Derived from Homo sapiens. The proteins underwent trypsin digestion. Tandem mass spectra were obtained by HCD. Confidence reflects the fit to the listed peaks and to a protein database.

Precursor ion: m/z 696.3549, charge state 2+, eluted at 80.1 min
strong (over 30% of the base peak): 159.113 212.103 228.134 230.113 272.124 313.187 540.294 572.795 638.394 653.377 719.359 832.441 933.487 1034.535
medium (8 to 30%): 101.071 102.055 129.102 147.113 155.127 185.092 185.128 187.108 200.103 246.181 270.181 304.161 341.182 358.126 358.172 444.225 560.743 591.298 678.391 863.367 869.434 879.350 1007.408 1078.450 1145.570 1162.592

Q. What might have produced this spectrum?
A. [Carbamyl]-SVQTTLQTDEVK
Certainty: 99%

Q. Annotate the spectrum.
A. y1 147.113, y2 246.181, y5 591.298, y6 719.359, y7 832.441, y8 933.487, y9 1034.535, y10 1162.592, b2 230.113, b3 358.172, y1-H2O 129.102, y10-NH3 1145.570, y10-H2O++ 572.795, b2-H2O 212.103, VQ internal 228.134, immonium Q 101.071, immonium E 102.055

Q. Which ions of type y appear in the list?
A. y1, y2, y5, y6, y7, y8, y9 and y10.

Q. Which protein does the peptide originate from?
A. Erlin-1 (ERLIN1, O75477), residues 63 to 74 (not unique: other genes encoding it, 1).

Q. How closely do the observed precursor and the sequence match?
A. Compared with the calculated m/z (696.3543), the error amounts to +0.9 ppm.